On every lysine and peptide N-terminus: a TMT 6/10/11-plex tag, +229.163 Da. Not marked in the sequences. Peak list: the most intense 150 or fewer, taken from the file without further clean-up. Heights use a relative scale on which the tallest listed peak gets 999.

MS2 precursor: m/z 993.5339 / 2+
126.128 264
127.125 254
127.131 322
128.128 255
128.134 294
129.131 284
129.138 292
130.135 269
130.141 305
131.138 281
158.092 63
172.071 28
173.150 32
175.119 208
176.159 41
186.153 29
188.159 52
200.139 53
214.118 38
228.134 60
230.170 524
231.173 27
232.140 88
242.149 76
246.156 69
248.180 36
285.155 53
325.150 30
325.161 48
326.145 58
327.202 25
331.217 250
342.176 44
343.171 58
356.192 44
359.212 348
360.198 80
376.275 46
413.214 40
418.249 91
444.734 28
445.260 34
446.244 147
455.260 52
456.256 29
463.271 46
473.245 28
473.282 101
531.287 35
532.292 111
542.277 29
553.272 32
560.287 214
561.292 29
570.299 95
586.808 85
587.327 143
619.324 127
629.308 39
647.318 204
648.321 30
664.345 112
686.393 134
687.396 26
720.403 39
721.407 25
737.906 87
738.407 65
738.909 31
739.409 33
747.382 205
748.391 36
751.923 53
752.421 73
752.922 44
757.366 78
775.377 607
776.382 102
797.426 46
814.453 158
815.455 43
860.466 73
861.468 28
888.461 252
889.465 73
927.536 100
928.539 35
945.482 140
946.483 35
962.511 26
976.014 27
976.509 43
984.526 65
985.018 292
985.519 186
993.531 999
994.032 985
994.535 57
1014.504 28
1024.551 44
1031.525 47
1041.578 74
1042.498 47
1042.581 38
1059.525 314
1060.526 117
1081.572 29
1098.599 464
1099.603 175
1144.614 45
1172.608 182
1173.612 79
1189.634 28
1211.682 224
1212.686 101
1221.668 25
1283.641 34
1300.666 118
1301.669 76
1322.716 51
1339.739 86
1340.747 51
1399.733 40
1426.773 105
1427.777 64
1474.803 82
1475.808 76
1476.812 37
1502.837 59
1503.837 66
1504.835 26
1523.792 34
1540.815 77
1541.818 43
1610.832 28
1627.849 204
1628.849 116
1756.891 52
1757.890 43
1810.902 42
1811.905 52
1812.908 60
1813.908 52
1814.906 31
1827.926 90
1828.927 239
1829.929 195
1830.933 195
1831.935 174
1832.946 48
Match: ESNSQIGNIQVNLQGR 99%
Molecular formula: C79[13C]4H141N26[15N]O29 | Calculated mass: 1985.0493 Da | Precursor error: +2.0 ppm | Explained intensity: 82% | Bond coverage: 15 of 15 | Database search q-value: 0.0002 | Protein match: Endoribonuclease Arlr (Arlr, Q9VZ49) | Measured neutral mass: 1985.053 Da | Order not fixed by the main ion series: none
Assignments:
- parent^2, 993.531
- parent^2 iso1, 994.032
- b5, 775.377
- whole tag, 230.170
- y10, 1098.599
- b1, 359.212
- reporter ion, 127.131
- b8, 1059.525
- reporter ion, 130.141
- reporter ion, 128.134
- parent-17^2, 985.018
- reporter ion, 129.138
- reporter ion, 129.131
- reporter ion, 131.138
- reporter ion, 130.135
- reporter ion, 126.128
- reporter ion, 128.128
- reporter ion, 127.125
- b6, 888.461
- a1, 331.217
- y11, 1211.682
- b3, 560.287
- y1, 175.119
- a5, 747.382
- y15, 1627.849
- b4, 647.318
- parent-17^2 iso1, 985.519
- b9, 1172.608
- y10 iso1, 1099.603
- y7, 814.453
- b2, 446.244
- y5, 587.327
- b7, 945.482
- y6, 686.393
- a4, 619.324
- b10, 1300.666
- b8 iso1, 1060.526
- y15 iso1, 1628.849
- a3, 532.292
- y13, 1426.773
- b5 iso1, 776.382
- y11 iso1, 1212.686
- y4, 473.282
- y8, 927.536
- y5-17, 570.299
- a2, 418.249
- y2, 232.140
- y12, 1339.739
- y3, 360.198
- b9 iso1, 1173.612
- b5-18, 757.366
- y14, 1540.815
- int(QI), 242.149
- b10 iso1, 1301.669
- y9, 1041.578
- b6 iso1, 889.465
- a6, 860.466
- parent-18^2, 984.526
- y13 iso1, 1427.777
- y1-17, 158.092
- int(NI), 228.134
- y3-17, 343.171
- parent^2 iso2, 994.535
- int(IGN), 285.155
- int(NI-28), 200.139
- int(NIQV), 455.260
- y12-17, 1322.716
- y12 iso1, 1340.747
- b8-17, 1042.498
- a8, 1031.525
- y7-17, 797.426
- a9, 1144.614
- int(NIQ), 356.192
- int(QVN), 342.176
- y9-17, 1024.551
- y7 iso1, 815.455
- y14 iso1, 1541.818
- b11, 1399.733
- int(QIGN), 413.214
- b4-18, 629.308
- int(VN), 214.118
- y9 iso1, 1042.581
- a5 iso1, 748.391
- y8 iso1, 928.539
- b7 iso1, 946.483
- y14-17, 1523.792
- b10-17, 1283.641
- b4 iso1, 648.321
- y4-17, 456.256
- b3-18, 542.277
- b3 iso1, 561.292
- y10-17, 1081.572
- y15-17, 1610.832
- a6 iso1, 861.468
- int(GN), 172.071
- whole tag iso1, 231.173
- y6 iso1, 687.396
- int(VNL), 327.202

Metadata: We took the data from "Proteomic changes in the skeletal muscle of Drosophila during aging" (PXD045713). The biological material was derived from Drosophila melanogaster. Sample details: run type: fraction series; strain: w1118; material: thorax (skeletal muscle), male; mixed conditions: age 1 week and 8 weeks; fraction: 12. The peptides come from proteins digested with trypsin. The mass spectrometer used was Orbitrap Fusion, with HCD as the fragmentation method.